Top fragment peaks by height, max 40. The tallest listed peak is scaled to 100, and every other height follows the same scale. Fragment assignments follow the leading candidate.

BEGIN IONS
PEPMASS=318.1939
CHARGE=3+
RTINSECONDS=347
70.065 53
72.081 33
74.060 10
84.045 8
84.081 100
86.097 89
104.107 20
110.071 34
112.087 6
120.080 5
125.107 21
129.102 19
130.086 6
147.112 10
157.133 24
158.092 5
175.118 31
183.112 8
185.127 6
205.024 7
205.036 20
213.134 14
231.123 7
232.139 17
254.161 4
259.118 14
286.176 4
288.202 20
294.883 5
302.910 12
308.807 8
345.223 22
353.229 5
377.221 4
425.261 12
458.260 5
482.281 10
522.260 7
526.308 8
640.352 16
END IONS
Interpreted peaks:
- 175.118: y1
- 288.202: y2
- 425.261: y3
- 213.134: y3^2+
- 526.308: y4
- 640.352: y5
- 377.221: y6^2+
- 158.092: y1-17
- 183.112: b2-17
- 74.060: T immonium
- 84.081: K-17 immonium
- 86.097: L/I immonium
- 110.071: H immonium
- 112.087: R-17 immonium
Candidate peptides:
1) KALNTHLR [99%]
Modified residues: none
Molecular formula: C41H73N15O11
Calculated mass: 951.5614 Da
Precursor error: -1.6 ppm
Explained intensity: 50%
Backbone bonds with an ion: 6 of 7
Observed mass: 951.560 Da
Order not shown by the fragments: K1-A2

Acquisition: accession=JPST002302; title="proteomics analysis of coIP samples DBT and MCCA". The sample material stems from Mus musculus. Sample conditions: genotype: wild type; treatment: anti-MCCA antibody pull-down. Cleavage enzyme: trypsin. Mass spectrometer Q Exactive, fragmentation HCD.